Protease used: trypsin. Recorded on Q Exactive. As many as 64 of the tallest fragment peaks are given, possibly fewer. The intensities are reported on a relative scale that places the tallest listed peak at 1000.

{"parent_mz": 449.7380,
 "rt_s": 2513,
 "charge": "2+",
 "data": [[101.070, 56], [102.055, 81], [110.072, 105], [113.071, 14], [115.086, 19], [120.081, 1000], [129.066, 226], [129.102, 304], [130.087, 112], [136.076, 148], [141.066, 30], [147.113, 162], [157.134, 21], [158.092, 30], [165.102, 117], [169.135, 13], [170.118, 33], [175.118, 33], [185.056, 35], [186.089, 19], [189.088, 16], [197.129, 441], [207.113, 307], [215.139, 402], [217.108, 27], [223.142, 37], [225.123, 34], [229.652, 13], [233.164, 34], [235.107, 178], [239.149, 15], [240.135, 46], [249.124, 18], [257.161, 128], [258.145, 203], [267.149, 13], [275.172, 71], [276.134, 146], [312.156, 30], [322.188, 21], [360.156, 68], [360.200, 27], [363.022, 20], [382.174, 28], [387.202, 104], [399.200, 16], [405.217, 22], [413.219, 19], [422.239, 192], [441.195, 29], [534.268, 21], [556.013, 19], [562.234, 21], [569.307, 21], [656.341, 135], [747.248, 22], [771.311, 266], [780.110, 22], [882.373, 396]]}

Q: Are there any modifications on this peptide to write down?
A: The answer is no.

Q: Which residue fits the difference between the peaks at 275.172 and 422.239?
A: A residue mass of 147.068, that of phenylalanine (F), matches the observed gap of 147.067.

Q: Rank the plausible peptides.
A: EISFFQK - 90%

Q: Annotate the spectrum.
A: {"120.081": "F immonium", "215.139": "a2", "129.102": "y1-H2O", "258.145": "y2-NH3", "422.239": "y3", "147.113": "y1", "656.341": "y5", "257.161": "y2-H2O", "130.087": "y1-NH3", "102.055": "a1", "275.172": "y2", "101.070": "Q immonium", "225.123": "b2-H2O", "312.156": "b3-H2O", "382.174": "int(SFF)", "405.217": "y3-NH3", "569.307": "y4"}

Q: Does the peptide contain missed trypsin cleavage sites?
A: Count: 0.

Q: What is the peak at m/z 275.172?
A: The ion y2 accounts for m/z 275.172: the last 2 residues (QK), charge 1+.